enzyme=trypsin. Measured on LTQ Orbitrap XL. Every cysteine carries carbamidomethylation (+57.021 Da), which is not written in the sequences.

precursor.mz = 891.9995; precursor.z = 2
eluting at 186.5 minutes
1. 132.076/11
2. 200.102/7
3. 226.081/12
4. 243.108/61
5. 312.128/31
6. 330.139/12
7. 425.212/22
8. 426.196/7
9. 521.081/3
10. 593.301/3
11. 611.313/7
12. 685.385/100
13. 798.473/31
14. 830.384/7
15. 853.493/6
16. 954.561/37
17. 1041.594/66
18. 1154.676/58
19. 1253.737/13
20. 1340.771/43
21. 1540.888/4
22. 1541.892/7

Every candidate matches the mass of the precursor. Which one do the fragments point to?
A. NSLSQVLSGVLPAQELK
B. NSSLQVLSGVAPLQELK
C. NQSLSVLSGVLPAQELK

NQSLSVLSGVLPAQELK, option C.

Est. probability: 0.99
What each peak is: y6 = 685.385; y10 = 1041.594; b2 = 243.108; y11 = 1154.676; y13 = 1340.771; y9 = 954.561; b3-H2O = 312.128; y7 = 798.473; b4-H2O = 425.212; y12 = 1253.737; b2-NH3 = 226.081; b3 = 330.139; b4-NH3 = 426.196; b6-H2O = 611.313; int AQ = 200.102; y15 isotope = 1541.892; y15 = 1540.888